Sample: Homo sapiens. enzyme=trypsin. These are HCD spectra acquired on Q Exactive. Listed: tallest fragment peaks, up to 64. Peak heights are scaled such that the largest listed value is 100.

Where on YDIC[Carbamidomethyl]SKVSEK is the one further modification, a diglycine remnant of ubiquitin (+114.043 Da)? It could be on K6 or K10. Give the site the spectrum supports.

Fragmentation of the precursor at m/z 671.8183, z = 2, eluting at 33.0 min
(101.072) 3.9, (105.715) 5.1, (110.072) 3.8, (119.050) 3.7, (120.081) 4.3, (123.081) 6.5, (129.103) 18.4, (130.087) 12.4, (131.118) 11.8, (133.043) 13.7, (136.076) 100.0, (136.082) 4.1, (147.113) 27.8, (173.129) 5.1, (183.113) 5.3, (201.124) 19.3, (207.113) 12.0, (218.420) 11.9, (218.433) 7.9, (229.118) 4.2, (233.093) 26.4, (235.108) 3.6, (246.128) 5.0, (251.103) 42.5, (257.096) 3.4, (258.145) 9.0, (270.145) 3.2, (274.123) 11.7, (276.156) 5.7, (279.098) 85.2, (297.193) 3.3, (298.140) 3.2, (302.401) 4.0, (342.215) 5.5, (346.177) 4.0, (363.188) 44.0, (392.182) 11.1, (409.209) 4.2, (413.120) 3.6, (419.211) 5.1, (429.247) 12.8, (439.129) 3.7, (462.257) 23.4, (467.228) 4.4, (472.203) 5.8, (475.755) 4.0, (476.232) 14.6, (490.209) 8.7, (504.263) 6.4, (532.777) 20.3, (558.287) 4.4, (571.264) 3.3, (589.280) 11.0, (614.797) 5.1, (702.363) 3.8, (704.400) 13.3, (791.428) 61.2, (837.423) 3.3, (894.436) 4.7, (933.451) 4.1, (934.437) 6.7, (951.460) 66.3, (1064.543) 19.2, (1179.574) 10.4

What is seen for y1 at 147.113, y3 at 363.188 and y4 at 462.257 fits K6 and does not fit K10. K6 is the modified position, so the peptide reads YDIC[Carbamidomethyl]SK[GG]VSEK.

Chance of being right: 99%
Ions assigned:
y1: 147.113
y2: 276.156
y3: 363.188
y4: 462.257
y5: 704.400
y6: 791.428
y7: 951.460
y7 2+: 476.232
y8: 1064.543
y8 2+: 532.777
y9: 1179.574
b2: 279.098
b3: 392.182
y1-H2O: 129.103
y1-NH3: 130.087
y2-H2O: 258.145
y7-H2O: 933.451
y7-NH3: 934.437
y7-H2O 2+: 467.228
a2: 251.103
internal DI-CO: 201.124
internal DI: 229.118
internal IC[Carbamidomethyl]-CO: 246.128
internal IC[Carbamidomethyl]: 274.123
internal K[GG]V: 342.215
internal SK[GG]V: 429.247
internal C[Carbamidomethyl]SK[GG]: 490.209
internal K[GG]VSE: 558.287
internal C[Carbamidomethyl]SK[GG]V: 589.280
Imm-C(cam): 133.043
Imm-Y: 136.076